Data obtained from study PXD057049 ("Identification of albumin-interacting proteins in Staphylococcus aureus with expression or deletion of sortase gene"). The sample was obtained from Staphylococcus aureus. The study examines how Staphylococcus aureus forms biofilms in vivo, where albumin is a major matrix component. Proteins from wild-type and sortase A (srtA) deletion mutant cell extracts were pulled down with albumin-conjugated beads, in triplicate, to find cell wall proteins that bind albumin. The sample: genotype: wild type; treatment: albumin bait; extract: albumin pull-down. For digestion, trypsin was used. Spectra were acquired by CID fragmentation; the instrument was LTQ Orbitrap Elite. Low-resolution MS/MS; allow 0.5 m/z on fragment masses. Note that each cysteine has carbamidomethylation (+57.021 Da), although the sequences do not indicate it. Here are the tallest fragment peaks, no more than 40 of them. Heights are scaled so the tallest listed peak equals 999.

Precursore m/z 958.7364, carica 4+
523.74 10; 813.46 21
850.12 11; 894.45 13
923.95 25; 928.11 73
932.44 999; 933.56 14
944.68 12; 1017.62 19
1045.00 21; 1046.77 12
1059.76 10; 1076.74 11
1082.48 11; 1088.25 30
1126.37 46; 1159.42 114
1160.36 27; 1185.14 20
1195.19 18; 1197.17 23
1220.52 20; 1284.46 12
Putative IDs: unknown
Measured neutral mass: 3830.916 Da